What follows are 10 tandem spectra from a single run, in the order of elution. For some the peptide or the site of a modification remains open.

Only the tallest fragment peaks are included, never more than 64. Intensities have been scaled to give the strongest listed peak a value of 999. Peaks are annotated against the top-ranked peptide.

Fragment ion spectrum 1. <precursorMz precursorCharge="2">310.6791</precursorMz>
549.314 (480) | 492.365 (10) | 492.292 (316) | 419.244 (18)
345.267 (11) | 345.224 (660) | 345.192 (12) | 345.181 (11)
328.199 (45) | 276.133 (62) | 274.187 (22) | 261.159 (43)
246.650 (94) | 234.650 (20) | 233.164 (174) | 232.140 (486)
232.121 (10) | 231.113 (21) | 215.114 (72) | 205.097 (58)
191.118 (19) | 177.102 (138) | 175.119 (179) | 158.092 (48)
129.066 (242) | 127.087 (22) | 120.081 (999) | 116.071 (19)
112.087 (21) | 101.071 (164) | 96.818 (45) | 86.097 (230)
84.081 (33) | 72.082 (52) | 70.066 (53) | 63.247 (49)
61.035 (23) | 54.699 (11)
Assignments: no assignments
Leading candidate: no peptide assigned

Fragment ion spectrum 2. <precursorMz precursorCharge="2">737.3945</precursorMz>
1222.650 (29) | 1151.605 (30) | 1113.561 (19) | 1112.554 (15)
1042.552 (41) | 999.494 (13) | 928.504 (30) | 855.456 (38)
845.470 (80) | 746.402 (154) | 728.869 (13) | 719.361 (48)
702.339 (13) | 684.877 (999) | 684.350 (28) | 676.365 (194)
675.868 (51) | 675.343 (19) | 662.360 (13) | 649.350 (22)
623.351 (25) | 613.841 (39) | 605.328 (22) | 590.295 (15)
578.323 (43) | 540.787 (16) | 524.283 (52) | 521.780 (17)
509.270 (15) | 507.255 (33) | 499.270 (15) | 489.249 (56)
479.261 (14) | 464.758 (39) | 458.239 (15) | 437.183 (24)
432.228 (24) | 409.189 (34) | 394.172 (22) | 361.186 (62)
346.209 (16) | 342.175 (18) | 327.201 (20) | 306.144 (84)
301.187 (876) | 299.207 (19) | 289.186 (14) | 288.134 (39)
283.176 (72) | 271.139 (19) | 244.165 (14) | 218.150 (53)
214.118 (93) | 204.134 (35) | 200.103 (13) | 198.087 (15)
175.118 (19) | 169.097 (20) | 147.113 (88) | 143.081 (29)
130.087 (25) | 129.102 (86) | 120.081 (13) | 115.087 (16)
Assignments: no assignments
Leading candidate: no confident match

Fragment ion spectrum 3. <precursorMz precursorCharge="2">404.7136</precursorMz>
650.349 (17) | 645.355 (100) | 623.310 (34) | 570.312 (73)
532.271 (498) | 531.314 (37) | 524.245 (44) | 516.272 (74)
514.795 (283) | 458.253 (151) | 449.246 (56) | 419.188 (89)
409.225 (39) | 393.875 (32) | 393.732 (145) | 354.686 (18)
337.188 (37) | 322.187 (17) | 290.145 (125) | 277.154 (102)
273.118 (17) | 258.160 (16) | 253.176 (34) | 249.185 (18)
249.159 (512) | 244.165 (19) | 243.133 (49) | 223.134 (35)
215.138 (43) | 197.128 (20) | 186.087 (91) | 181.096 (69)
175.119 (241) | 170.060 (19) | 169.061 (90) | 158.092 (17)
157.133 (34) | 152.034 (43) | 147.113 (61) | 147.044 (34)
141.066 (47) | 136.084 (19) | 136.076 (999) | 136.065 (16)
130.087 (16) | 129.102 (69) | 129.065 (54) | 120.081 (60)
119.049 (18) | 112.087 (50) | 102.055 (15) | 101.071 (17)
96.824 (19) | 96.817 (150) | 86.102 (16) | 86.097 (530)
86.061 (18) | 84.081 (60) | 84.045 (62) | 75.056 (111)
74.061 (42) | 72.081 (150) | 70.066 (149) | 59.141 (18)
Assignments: no assignments
Leading candidate: unknown

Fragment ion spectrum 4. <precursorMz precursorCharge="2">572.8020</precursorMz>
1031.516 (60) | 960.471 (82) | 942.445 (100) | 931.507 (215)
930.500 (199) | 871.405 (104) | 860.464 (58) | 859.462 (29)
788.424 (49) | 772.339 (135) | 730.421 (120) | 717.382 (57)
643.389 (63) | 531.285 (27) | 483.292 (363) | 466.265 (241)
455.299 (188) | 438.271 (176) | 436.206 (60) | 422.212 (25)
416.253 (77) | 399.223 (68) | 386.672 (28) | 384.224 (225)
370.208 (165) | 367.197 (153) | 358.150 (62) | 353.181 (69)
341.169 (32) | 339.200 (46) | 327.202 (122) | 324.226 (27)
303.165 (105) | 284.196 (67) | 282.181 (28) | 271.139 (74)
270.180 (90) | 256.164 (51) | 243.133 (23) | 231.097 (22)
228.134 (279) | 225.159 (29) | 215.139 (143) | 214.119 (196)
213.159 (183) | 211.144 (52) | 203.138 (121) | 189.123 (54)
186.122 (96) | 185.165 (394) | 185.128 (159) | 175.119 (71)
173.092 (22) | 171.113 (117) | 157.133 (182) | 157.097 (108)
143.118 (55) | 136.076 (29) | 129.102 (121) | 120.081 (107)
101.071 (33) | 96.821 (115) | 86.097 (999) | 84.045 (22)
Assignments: no assignments
Leading candidate: unknown

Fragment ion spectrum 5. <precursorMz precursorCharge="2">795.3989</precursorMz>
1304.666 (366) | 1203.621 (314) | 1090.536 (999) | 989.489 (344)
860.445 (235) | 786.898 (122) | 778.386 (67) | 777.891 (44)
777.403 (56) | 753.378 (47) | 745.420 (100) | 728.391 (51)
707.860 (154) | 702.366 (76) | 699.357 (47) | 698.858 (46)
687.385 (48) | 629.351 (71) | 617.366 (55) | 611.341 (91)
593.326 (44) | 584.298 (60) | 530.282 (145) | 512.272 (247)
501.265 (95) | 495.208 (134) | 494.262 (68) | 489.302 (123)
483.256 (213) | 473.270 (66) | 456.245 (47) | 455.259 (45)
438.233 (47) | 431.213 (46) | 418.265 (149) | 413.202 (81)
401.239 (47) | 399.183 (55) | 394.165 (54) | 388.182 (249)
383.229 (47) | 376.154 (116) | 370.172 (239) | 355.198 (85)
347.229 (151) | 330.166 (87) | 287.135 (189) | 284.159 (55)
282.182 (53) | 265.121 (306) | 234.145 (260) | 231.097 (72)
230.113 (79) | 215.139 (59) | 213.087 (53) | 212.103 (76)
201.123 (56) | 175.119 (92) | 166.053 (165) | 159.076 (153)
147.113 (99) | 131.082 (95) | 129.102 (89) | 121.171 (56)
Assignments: no assignments
Leading candidate: no peptide assigned
Part of the spectrum fits: SAQTLTEDQQAALSK/2 at m/z 795.90, with y1 147.113, b2 159.076, y2 234.145, b3 287.135, y3 347.229, b4 388.182, y4 418.265, y5 489.302, b5 501.265, y6 617.366, y7 745.420, y8 860.445, y9 989.489, y10 1090.536, y11 1203.621, y12 1304.666

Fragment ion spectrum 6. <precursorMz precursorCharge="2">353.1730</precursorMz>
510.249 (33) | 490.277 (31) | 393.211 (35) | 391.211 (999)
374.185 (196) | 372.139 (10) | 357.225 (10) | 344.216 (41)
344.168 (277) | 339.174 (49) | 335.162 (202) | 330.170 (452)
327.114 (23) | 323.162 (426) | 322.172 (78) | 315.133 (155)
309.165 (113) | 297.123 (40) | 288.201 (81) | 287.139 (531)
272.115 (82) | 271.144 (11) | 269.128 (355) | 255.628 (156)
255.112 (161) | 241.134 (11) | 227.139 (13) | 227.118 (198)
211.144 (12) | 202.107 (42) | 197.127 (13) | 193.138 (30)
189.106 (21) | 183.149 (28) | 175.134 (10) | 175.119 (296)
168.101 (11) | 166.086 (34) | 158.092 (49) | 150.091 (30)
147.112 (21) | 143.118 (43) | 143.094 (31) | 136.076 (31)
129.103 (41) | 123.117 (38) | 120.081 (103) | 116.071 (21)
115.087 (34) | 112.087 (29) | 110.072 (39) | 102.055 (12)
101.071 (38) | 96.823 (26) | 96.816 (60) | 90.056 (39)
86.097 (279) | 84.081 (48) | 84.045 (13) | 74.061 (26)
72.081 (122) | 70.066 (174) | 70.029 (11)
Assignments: no assignments
Leading candidate: not identified

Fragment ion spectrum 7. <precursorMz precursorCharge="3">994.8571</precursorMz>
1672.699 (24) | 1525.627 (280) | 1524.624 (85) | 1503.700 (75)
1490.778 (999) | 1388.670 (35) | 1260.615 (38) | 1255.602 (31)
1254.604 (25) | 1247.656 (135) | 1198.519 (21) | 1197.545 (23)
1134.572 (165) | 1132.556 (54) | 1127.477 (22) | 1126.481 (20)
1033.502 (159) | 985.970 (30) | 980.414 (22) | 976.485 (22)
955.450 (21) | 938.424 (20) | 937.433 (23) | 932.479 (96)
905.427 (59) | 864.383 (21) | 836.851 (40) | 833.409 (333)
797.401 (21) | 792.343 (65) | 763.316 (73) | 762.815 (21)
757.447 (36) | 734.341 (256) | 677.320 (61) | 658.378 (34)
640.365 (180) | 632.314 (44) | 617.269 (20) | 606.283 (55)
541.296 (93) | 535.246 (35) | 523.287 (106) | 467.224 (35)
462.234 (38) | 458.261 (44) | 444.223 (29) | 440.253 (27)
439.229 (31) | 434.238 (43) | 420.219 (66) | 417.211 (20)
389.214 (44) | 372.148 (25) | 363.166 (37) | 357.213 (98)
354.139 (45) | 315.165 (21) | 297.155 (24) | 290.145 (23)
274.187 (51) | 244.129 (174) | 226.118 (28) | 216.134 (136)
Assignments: no assignments
Leading candidate: not identified
Part of the spectrum fits: VGSAFPDDAFDQESMDVR/2 at m/z 993.43, with b3 244.129, y2 274.187, b4 315.165, y3 389.214, b5 462.234, y7 864.383, y9 1126.481, y13 1524.624

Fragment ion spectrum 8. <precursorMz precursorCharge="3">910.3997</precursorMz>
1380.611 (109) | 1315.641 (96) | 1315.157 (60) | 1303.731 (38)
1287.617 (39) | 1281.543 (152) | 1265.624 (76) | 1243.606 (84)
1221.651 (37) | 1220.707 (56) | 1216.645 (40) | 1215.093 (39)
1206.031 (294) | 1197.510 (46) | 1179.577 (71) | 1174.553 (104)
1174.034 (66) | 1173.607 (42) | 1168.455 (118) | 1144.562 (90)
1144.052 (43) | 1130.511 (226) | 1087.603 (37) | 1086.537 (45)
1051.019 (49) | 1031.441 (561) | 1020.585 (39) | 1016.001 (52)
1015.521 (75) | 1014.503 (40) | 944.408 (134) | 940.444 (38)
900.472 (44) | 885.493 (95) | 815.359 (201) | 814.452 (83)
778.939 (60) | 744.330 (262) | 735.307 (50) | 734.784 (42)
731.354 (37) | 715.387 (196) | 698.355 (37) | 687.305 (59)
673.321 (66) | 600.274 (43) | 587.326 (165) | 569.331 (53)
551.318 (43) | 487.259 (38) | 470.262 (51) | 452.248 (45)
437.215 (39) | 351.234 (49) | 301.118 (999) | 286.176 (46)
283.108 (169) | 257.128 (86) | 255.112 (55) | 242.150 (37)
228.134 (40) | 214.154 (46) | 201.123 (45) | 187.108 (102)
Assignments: no assignments
Leading candidate: no peptide assigned

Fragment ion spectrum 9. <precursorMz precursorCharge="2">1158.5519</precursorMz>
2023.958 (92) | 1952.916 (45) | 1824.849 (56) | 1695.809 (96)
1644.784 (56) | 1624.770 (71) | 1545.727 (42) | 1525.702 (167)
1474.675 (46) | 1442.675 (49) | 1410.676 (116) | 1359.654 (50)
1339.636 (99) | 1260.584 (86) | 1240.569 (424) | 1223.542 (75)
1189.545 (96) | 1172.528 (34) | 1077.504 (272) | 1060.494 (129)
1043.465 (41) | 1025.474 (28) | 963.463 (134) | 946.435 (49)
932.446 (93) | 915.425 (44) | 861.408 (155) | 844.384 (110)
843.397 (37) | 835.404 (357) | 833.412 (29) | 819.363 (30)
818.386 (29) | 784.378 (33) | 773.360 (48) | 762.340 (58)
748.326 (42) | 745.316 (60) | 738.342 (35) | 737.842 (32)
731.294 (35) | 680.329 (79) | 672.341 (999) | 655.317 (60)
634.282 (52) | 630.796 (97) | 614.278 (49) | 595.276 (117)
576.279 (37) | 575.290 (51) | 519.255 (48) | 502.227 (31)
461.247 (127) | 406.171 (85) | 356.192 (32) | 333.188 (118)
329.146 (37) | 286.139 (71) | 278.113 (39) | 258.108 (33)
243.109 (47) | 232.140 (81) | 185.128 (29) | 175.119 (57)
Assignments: no assignments
Leading candidate: unknown

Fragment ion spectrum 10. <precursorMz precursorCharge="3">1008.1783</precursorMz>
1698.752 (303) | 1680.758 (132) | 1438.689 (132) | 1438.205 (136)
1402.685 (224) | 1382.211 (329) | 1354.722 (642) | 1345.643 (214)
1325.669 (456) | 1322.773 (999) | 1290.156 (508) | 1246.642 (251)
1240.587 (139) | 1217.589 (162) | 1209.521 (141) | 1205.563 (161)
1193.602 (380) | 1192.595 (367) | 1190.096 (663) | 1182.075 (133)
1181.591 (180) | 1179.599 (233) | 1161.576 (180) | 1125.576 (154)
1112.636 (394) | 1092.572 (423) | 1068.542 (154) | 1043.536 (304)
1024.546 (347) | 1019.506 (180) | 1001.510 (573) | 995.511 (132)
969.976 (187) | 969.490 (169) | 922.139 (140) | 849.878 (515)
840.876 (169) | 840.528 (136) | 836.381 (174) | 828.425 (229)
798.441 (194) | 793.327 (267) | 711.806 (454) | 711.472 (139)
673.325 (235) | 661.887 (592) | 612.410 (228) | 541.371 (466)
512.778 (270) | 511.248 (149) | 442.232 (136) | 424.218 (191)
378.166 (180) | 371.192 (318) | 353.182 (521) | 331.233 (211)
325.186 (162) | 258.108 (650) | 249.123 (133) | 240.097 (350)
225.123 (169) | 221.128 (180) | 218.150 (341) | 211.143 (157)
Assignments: no assignments
Leading candidate: no confident match

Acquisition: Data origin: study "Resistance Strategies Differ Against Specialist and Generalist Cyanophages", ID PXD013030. Experimental condition: organism: Synechococcus; treatment: cyanophage infection. Proteins were digested with trypsin. How were the spectra acquired? On Q Exactive, using HCD.